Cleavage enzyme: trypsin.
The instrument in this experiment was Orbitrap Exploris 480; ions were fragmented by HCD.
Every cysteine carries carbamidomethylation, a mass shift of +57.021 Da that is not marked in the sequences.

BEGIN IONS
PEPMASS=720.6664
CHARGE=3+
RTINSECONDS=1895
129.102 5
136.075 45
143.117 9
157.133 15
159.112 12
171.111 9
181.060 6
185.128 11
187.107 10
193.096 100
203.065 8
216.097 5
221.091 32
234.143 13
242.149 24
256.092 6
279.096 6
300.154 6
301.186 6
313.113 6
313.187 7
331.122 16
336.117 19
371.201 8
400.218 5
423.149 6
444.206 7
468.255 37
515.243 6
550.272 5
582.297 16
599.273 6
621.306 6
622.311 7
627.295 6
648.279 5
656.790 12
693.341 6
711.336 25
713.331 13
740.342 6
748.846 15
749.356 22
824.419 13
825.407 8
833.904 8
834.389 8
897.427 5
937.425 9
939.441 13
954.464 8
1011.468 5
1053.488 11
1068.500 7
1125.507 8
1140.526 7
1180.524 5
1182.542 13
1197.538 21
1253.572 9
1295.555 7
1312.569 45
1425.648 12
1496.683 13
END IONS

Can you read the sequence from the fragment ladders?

The neutral mass is 2158.977 Da for the 3+ precursor at m/z 720.6664.

y series | from C-terminus | start H2O + H+ (19.018):
y2 234.143: +215.125 = perhaps K + S (order unknown)
y3 371.201: +137.058 = H
y4 468.255: +97.054 = P
y5 582.297: +114.042 = N
y6 711.336: +129.039 = E
y7 824.419: +113.083 = L/I
y8 939.441: +115.022 = D
y9 1053.488: +114.047 = N
y10 1140.526: +87.038 = S
y11 1197.538: +57.012 = G
y12 1312.569: +115.031 = D
y13 1425.648: +113.079 = L/I
y14 1496.683: +71.035 = A
How far from the last y ion to MH+? 663.30 = an open gap

Reading the b ions from the N-terminus, with a proton (1.007) as the start:
b2 221.091: +220.084 = perhaps G + Y (order unknown)
b3 336.117: +115.026 = D
b4 423.149: +87.032 = S

Joining the ladders at b 423.149 and y 1496.683: 241.16 = perhaps K + L/I, or L/I + Q (order unknown)

Together the steps give {220.084}DS{241.16}ALDGSNDLENPH{215.125}, with each open stretch written as its mass. Leu and Ile weigh the same, so both are written L.

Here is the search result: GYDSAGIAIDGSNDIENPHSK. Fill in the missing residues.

220.084: GY, 220.085 by calculation
241.16: AGI, 241.143 by calculation
215.125: SK, 215.127 by calculation
The whole peptide comes to 2158.977 Da, against 2158.977 measured.

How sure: near certain, 99%
Peak assignments: {"y1-H2O": 129.102, "Y immonium": 136.075, "int GI-CO": 143.117, "int IA-CO": 157.133, "int GI": 171.111, "int IA": 185.128, "a2": 193.096, "int DS": 203.065, "int SAG": 216.097, "b2": 221.091, "y2": 234.143, "int AGI": 242.149, "int YD": 279.096, "int AID": 300.154, "int AGIA": 313.187, "int DSAG": 331.122, "b3": 336.117, "y3": 371.201, "b4": 423.149, "y4": 468.255, "y5": 582.297, "y11++": 599.273, "y12-NH3++": 648.279, "y12++": 656.790, "y6": 711.336, "y13++": 713.331, "y14-NH3++": 740.342, "y14++": 748.846, "y7": 824.419, "y16++": 833.904, "y8": 939.441, "y9": 1053.488, "y10": 1140.526, "y11-NH3": 1180.524, "y11": 1197.538, "y12-NH3": 1295.555, "y12": 1312.569, "y13": 1425.648, "y14": 1496.683}